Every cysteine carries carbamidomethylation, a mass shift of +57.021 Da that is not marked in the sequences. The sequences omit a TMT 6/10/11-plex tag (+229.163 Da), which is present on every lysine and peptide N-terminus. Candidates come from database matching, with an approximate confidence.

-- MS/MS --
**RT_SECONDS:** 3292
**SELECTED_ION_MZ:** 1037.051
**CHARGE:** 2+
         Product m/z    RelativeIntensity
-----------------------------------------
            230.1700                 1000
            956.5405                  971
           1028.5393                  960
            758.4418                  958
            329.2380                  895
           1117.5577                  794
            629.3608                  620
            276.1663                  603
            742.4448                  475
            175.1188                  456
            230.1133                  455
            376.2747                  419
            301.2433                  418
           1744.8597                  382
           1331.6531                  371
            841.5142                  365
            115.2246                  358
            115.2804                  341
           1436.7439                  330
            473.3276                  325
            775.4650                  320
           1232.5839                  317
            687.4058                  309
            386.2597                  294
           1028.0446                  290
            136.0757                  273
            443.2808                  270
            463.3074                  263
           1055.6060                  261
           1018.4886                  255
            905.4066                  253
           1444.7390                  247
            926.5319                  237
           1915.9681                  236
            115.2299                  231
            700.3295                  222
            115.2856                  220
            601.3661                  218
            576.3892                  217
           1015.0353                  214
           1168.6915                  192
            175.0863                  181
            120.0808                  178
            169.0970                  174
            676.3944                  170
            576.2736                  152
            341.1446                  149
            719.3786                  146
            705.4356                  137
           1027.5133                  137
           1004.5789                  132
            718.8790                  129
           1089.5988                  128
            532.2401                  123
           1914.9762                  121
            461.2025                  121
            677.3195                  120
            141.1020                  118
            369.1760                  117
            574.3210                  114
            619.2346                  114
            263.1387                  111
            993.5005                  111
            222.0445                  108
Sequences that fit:
- VGGWIVDVLNNTGNETR, almost certain, 99%
Modified residues: only the fixed ones
Molecular formula: C87[13C]4H146N25[15N]O29
Backbone bonds with an ion: 13 of 16
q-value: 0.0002
Source protein: Serine hydroxymethyltransferase (glyA, A0ABX6NE86)
Protein positions: 376-392
Organism: Oceanidesulfovibrio marinus
Observed mass: 2072.087 Da
Order not fixed by the main ion series: G13-E15
Fragment annotation: {"y1 +R": 175.1188, "y2 +T": 276.1663, "y5 +GNE": 576.2736, "y6 +T": 677.3195, "y8 +NN": 905.4066, "y9 +L": 1018.4886, "y10 +V": 1117.5577, "y11 +D": 1232.5839, "y12 +V": 1331.6531, "y13 +I": 1444.7390, "y16 +GGW": 1744.8597, "b1 +V": 329.2380, "b2 +G": 386.2597, "b3 +G": 443.2808, "b4 +W": 629.3608, "b5 +I": 742.4448, "b6 +V": 841.5142, "b7 +D": 956.5405, "b8 +V": 1055.6060, "b9 +L": 1168.6915, "a1": 301.2433, "a4": 601.3661, "precursor-H2O^2": 1028.0446, "precursor-NH3^2": 1028.5393, "intact tag": 230.1700}

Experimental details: The sample was obtained from Oceanidesulfovibrio marinus. The sample: run type: fraction series; strain: CS1; material: cells. Proteins were digested with trypsin. The measurements used Q Exactive Plus as the mass spectrometer and HCD for fragmentation.